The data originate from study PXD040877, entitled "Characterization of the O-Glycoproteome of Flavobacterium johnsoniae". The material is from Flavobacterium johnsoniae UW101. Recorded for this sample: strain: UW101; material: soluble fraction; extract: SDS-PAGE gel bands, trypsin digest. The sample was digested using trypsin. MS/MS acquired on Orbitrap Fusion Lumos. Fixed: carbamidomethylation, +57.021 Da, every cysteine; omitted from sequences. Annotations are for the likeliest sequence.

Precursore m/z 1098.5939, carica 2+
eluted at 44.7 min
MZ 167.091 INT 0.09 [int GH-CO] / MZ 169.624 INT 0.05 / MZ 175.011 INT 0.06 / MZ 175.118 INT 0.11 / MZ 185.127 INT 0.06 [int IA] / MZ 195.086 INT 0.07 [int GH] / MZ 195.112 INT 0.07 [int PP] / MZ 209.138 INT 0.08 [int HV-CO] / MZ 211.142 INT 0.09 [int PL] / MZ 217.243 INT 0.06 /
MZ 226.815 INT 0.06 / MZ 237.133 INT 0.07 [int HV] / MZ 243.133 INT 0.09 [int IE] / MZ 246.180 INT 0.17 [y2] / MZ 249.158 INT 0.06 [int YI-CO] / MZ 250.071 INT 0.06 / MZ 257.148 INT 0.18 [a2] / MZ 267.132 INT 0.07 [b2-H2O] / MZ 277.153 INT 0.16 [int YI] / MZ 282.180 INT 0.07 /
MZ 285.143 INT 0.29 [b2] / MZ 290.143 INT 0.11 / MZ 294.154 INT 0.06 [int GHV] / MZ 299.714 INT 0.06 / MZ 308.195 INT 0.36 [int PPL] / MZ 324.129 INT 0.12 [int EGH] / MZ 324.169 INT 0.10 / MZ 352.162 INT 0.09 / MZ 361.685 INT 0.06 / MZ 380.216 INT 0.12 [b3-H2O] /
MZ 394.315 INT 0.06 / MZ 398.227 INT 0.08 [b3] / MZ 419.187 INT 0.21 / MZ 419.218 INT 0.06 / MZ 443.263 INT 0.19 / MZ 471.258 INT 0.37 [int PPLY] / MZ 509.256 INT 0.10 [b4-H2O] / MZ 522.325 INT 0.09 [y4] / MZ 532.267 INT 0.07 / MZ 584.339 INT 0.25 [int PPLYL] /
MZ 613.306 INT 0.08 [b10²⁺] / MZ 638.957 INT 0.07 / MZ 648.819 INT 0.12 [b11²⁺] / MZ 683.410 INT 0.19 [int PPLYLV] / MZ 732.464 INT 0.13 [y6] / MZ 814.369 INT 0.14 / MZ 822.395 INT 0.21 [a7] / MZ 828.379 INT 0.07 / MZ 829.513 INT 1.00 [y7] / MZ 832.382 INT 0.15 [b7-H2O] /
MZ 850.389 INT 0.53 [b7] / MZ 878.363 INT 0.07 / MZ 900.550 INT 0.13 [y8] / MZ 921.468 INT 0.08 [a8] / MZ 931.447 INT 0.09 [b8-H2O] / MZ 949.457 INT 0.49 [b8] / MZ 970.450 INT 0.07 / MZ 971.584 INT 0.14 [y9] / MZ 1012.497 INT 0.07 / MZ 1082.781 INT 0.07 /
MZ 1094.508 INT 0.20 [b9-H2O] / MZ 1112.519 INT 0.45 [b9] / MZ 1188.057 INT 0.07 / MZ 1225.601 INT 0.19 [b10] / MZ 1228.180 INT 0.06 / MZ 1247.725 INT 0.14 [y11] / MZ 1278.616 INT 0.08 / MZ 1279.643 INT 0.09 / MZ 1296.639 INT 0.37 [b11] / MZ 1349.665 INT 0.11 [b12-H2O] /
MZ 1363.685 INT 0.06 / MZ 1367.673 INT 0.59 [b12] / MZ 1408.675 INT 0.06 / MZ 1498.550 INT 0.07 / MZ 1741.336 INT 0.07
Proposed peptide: [+42.0106]-ELIEEGHVYIAAPPLYLVK
How sure: 0.45
Not ruled out: anything else (0.55)
Precursor neutral mass: 2195.173 Da